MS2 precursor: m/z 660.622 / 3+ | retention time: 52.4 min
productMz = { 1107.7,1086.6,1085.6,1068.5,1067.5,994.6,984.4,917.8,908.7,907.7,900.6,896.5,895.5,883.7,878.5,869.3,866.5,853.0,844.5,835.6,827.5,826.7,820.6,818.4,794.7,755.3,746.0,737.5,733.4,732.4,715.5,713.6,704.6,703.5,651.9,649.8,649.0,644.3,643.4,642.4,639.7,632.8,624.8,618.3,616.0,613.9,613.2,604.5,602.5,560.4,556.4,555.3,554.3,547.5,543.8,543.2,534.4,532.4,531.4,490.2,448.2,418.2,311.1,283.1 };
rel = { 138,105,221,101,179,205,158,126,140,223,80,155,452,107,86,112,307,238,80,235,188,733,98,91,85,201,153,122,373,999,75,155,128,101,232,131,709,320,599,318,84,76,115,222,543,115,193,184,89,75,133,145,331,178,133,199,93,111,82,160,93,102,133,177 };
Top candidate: YFDESLNDTYNQDVEK
Estimated confidence: 99%
Formula: C86H122N20O34
Monoisotopic mass: 1978.8432 Da
Bond coverage: 10 of 15
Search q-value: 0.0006
Precursor neutral mass: 1978.844 Da
Explained peaks: 732.4 -> y6+ | 616.0 -> b10-H2O++ | 895.5 -> y7+ | 733.4 -> y6+ isotope | 853.0 -> b14++ | 835.6 -> y14++ | 618.3 -> y5+ | 1085.6 -> b9+ | 755.3 -> b6+ | 543.2 -> b9++ | 613.2 -> y10++ | 1067.5 -> b9-H2O+ | 283.1 -> a2+ | 490.2 -> y4+ | 984.4 -> b8+ | 713.6 -> y12++ | 896.5 -> y7+ isotope | 746.0 -> b12++ | 311.1 -> b2+ | 624.8 -> b10++ | 869.3 -> b7+ | 1086.6 -> b9+ isotope | 1068.5 -> b9-H2O+ isotope | 534.4 -> b9-H2O++ | 715.5 -> y6-NH3+

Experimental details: Sample conditions: medium: YCFA medium. Digestion: trypsin. Fragmentation | CID. Low-resolution MS/MS; allow 0.5 m/z on fragment masses.